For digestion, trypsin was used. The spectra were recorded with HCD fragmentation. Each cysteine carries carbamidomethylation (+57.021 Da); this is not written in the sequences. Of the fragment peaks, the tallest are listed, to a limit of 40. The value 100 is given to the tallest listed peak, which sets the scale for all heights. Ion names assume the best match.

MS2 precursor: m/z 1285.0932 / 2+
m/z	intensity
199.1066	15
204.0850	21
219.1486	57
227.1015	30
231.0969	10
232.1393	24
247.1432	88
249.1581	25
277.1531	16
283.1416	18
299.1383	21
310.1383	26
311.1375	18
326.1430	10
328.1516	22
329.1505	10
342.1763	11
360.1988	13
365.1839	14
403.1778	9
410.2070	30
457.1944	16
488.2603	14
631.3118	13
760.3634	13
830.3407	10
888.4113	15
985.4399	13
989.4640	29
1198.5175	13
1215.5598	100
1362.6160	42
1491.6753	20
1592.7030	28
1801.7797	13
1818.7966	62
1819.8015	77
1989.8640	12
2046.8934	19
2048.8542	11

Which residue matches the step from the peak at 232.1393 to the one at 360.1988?
Observed 128.0595, residue mass 128.0586, matched to glutamine (Q).

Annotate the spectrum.
- y2 +GR, 232.1393
- y3 +Q, 360.1988
- y4 +Q, 488.2603
- y5 +E[+14.0157], 631.3118
- y6 +E, 760.3634
- y7 +Q, 888.4113
- y8 +T, 989.4640
- y10 +PE, 1215.5598
- y11 +F, 1362.6160
- y12 +E, 1491.6753
- y13 +T, 1592.7030
- y15 +PE, 1818.7966
- y17 +GN, 1989.8640
- y18 +G, 2046.8934
- b2 +VF, 247.1432
- b3 +Y, 410.2070
- y10-NH3, 1198.5175
- y15-NH3, 1801.7797
- a2, 219.1486
- int(PE-CO), 199.1066
- int(PE), 227.1015
- int(ET), 231.0969
- int(YL-CO), 249.1581
- int(YL), 277.1531
- int(FY-CO), 283.1416
- int(PET-H2O), 310.1383
- int(FY), 311.1375
- int(GGNP), 326.1430
- int(PET), 328.1516
- int(LGGN), 342.1763
- int(PETE), 457.1944
- y15 isotope, 1819.8015

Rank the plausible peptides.
VFYLGGNPETEFPETQEE[+14.0157]QQGR - very likely

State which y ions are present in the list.
y2, y3, y4, y5, y6, y7, y8, y10, y11, y12, y13, y15, y17 and y18.

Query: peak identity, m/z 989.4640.
m/z 989.4640 is y8: the last 8 residues (TQEEQQGR), charge 1+.

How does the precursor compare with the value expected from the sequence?
Since the calculated m/z is 1285.0957, the error works out to -2.0 ppm.

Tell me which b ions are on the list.
b2 and b3.